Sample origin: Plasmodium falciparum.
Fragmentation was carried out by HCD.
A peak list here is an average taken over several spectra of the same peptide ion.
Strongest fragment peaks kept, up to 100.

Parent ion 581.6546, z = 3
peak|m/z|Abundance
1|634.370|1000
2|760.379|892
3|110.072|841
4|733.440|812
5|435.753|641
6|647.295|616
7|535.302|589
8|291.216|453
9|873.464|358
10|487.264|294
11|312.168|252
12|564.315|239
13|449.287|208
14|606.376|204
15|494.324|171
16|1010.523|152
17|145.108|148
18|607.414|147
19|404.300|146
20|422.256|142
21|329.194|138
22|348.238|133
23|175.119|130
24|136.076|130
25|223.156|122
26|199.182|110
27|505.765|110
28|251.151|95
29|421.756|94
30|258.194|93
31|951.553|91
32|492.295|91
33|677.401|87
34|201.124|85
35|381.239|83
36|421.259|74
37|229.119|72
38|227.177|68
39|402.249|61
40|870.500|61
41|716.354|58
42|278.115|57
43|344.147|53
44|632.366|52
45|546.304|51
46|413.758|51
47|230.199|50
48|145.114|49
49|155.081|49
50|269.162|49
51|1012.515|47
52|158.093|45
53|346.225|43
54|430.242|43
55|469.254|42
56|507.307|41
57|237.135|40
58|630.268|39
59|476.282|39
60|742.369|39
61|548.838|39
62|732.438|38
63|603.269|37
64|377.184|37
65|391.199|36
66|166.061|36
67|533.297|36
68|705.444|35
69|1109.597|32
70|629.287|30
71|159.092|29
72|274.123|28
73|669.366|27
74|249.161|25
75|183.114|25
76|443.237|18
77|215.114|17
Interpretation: [iTRAQ4plex]-LYNVVHILC[Carbamidomethyl]GTPGR
Est. probability: 99%
Modified residues: an iTRAQ 4-plex tag on the N-terminus and carbamidomethylation on C9
Elemental formula: C75[13C]3H127N22[15N]O20S
Calculated mass: 1741.9419 Da
Share of listed intensity explained: 76%
Bonds covered: 12 of 13
Annotated peaks:
imm(H)	110.07
imm(Y)	136.08
whole tag	145.11
int PG	155.08
y1-NH3	158.09
y1	175.12
int IL-CO	199.18
y2-NH3	215.11
int HI-CO	223.16
int IL	227.18
a1	230.20
int VH	237.14
int HI	251.15
b1	258.19
int LC[Carbamidomethyl]	274.12
int YN	278.12
y3-NH3	312.17
y3	329.19
int YNV	377.18
b2	421.26
y4	430.24
b6++	435.75
int VVHI	449.29
y5-H2O	469.25
y5	487.26
b7++	492.30
y9++	505.77
a3	507.31
b3	535.30
b8++	548.84
a4	606.38
y6-H2O	629.29
y6-NH3	630.27
b4	634.37
y6	647.30
a5	705.44
b5	733.44
y7-H2O	742.37
y7	760.38
b6	870.50
y8	873.46
y9	1010.52
y10	1109.60